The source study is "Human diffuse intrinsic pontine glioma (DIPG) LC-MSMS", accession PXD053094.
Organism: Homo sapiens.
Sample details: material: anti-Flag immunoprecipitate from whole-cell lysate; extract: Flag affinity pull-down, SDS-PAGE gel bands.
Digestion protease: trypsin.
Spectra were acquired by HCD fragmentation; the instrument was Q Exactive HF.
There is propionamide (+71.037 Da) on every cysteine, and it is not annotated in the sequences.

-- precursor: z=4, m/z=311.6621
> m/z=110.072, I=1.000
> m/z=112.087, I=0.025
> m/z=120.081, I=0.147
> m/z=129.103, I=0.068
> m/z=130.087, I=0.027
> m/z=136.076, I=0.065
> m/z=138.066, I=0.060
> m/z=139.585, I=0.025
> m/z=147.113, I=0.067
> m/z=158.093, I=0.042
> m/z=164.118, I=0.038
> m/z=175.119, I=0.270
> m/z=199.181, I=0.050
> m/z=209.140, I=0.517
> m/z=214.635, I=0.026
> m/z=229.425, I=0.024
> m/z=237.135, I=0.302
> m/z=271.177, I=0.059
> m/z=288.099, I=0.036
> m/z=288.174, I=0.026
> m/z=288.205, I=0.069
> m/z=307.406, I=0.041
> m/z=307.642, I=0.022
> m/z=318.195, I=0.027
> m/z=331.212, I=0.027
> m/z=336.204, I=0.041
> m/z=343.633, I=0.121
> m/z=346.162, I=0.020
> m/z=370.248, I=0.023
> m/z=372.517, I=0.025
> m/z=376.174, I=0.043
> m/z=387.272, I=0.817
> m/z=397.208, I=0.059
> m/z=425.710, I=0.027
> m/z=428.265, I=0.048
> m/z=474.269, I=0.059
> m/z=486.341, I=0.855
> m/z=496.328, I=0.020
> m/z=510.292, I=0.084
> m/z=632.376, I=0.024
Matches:
1. KGHAVGDIPGVR with a calcium ion in place of two protons (+37.947 Da) (unlocalised): high
From protein: Small ribosomal subunit protein uS12 (RPS23, P62266)
Residues: 108-119
Peaks accounted for:
mz,ion
110.072,imm(H)
112.087,imm(R-NH3)
158.093,y1-NH3
175.119,y1
214.635,y4^2
271.177,y5^2
307.406,precursor-NH3^4
331.212,y3
343.633,b7-NH3^2
372.517,y11^3
376.174,y7^2
425.710,y8^2
428.265,y4